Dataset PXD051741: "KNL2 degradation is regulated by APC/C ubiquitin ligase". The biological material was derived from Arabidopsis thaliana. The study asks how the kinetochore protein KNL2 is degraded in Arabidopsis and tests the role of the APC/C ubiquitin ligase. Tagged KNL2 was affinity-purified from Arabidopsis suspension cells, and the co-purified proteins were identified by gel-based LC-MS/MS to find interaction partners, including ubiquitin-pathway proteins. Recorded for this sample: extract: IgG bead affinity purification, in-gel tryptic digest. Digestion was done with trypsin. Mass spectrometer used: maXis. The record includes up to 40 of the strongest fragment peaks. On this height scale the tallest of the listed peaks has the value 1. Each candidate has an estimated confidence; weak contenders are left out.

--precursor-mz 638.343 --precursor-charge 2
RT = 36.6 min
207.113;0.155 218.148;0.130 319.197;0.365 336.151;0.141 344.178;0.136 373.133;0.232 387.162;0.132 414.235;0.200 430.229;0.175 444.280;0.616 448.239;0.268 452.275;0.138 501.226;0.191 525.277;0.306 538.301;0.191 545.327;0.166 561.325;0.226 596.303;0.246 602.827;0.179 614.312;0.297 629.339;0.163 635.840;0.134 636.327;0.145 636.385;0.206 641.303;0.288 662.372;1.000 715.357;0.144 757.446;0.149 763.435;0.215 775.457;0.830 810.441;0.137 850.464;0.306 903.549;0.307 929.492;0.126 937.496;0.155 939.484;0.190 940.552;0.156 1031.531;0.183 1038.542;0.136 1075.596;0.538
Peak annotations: 662.372: y6, 775.457: y7, 1075.596: y10, 319.197: y3, 903.549: y8, 614.312: b6, 448.239: y4, 596.303: b6-H2O, 373.133: b4, 561.325: y5, 414.235: int(GDKI), 538.301: y10 2+, 501.226: b5, 939.484: b9-H2O, 602.827: y11 2+, 430.229: y4-H2O, 629.339: precursor-H2O 2+, 757.446: y7-H2O, 715.357: b7, 452.275: y8 2+, 810.441: b8-H2O, 344.178: int(TLE), 218.148: y2
Putative peptide: AEGDKITLETAK
Certainty: 99%
Chemical formula: C54H94N14O21
Theoretical neutral mass: 1274.6718 Da
Bond coverage: 9 of 11
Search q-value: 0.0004
Observed mass: 1274.671 Da